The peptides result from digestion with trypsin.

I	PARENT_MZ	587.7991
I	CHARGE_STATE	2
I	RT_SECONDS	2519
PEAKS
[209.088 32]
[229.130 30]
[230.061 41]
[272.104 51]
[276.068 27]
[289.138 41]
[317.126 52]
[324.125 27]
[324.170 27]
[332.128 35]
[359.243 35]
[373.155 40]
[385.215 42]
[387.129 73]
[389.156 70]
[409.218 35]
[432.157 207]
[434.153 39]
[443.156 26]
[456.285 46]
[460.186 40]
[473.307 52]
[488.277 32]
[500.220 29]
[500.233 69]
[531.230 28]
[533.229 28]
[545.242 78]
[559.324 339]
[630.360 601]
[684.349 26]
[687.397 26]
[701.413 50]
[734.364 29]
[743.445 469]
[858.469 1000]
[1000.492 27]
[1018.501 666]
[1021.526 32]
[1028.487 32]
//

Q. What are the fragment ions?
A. {"y3 +LAR": 359.24, "y4 +E": 488.28, "y5 +A": 559.32, "y6 +A": 630.36, "y7 +I": 743.45, "y8 +D": 858.47, "y9 +C[Carbamidomethyl]": 1018.50, "b2 +[Carbamidomethyl]-VC[Carbamidomethyl]": 317.13, "b3 +D": 432.16, "b4 +I": 545.24, "b9": 1000.49, "y2-NH3": 229.13, "a2": 289.14, "internal C[Carbamidomethyl]D": 276.07, "internal C[Carbamidomethyl]DIA": 460.19}

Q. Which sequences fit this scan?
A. [Carbamidomethyl]-VC[Carbamidomethyl]DIAAELAR (0.85); something else (0.15)

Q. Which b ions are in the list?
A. b2, b3, b4 and b9.

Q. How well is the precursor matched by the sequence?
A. m/z calculated: 587.7979. Resulting error: +2.1 ppm.